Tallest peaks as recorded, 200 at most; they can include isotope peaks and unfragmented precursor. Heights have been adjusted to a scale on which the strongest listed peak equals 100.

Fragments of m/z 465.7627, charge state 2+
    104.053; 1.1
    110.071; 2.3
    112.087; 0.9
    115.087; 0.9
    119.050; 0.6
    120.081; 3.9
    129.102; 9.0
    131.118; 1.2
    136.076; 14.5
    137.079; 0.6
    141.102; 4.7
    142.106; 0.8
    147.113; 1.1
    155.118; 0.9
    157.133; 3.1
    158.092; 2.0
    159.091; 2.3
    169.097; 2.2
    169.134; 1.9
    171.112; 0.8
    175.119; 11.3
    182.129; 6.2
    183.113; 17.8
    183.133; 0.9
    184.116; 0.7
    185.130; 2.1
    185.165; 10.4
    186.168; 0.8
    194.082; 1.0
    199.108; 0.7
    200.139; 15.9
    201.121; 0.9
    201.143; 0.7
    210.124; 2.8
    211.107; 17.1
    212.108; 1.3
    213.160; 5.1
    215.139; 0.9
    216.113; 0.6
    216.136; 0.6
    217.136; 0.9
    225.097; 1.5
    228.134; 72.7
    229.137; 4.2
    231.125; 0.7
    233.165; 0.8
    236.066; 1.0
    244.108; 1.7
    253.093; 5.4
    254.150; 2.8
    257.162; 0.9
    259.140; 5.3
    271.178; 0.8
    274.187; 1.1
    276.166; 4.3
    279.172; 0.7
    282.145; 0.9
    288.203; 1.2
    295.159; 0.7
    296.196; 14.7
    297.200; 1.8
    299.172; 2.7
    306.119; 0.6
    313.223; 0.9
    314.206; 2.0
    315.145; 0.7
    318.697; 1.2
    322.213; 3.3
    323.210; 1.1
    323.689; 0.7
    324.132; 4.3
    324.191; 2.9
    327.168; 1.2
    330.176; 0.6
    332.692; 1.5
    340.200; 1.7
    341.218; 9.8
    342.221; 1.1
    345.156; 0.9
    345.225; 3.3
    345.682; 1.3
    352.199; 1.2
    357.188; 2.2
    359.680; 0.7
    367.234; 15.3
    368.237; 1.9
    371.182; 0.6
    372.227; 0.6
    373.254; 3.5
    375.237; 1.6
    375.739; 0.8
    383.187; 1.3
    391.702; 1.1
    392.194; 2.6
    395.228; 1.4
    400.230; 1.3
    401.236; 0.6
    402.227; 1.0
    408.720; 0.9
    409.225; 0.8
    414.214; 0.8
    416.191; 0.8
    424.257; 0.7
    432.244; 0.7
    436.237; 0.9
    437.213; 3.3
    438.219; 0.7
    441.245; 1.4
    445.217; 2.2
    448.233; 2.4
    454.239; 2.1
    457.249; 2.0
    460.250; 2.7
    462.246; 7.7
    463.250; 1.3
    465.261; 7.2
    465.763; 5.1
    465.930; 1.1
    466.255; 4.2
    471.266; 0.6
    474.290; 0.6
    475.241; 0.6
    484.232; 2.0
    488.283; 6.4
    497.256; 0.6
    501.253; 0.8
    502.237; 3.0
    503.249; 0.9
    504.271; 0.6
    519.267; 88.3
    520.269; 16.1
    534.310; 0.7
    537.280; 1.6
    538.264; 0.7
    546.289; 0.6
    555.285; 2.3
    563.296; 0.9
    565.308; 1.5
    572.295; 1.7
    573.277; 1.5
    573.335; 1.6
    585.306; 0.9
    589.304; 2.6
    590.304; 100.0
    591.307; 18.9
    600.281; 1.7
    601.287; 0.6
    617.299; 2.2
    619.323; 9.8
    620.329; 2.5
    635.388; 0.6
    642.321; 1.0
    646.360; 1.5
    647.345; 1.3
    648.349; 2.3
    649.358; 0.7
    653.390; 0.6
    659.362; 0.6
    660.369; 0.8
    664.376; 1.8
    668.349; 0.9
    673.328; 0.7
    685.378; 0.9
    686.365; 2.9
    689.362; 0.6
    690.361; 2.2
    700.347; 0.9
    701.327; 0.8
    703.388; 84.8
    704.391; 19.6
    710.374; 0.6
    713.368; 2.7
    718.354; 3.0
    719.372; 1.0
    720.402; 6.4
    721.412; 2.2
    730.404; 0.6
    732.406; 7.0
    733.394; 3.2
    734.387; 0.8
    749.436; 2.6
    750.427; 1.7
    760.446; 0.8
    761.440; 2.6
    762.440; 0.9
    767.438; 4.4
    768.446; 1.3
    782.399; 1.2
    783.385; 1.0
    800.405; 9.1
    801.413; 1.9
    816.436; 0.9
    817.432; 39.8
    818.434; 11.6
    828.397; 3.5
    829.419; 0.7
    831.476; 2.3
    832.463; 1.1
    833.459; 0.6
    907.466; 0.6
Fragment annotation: 175.12 -> y1 +R | 276.17 -> y2 +T | 462.25 -> y3 +W | 519.27 -> y4 +G | 590.30 -> y5 +A | 703.39 -> y6 +L | 352.20 -> y6²⁺ | 817.43 -> y7 +N | 228.13 -> b2 +LN | 341.22 -> b3 +L | 158.09 -> y1-NH3 | 259.14 -> y2-NH3 | 445.22 -> y3-NH3 | 501.25 -> y4-H2O | 502.24 -> y4-NH3 | 572.30 -> y5-H2O | 573.28 -> y5-NH3 | 685.38 -> y6-H2O | 686.37 -> y6-NH3 | 800.41 -> y7-NH3 | 210.12 -> b2-H2O | 211.11 -> b2-NH3 | 323.21 -> b3-H2O | 324.19 -> b3-NH3 | 395.23 -> b4-NH3 | 200.14 -> a2 | 313.22 -> a3 | 457.25 -> p-NH3²⁺ | 465.76 -> p²⁺ | 157.13 -> LA-CO internal | 185.13 -> LA internal | 216.11 -> GW-CO internal | 244.11 -> GW internal | 299.17 -> NLA internal | 315.15 -> AGW internal | 345.16 -> GWT internal | 416.19 -> AGWT internal | 112.09 -> imm R-NH3 | 159.09 -> imm W | 201.14 -> a2 isotope | 212.11 -> b2-NH3 isotope | 229.14 -> b2 isotope | 342.22 -> b3 isotope | 463.25 -> y3 isotope | 520.27 -> y4 isotope | 591.31 -> y5 isotope | 704.39 -> y6 isotope | 801.41 -> y7-NH3 isotope | 818.43 -> y7 isotope
Putative peptide: LNLAGWTR
Reliability: firm
Monoisotopic mass: 929.5083 Da; Matched intensity: 64%; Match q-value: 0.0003; Protein match: NADH:flavin oxidoreductase/NADH oxidase (Amuc_1951, B2UNP8); Residues: 275-282; Precursor neutral mass: 929.511 Da; Residues whose order the peaks leave open: none

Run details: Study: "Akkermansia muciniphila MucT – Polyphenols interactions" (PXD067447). The sample was sourced from Akkermansia muciniphila ATCC BAA-835. Sample details: strain: MucT (ATCC BAA-835); material: cells; medium: basal medium; treatment: vehicle control; time: 21 h. For digestion, trypsin was used. The instrument in this experiment was Orbitrap Exploris 480; ions were fragmented by HCD.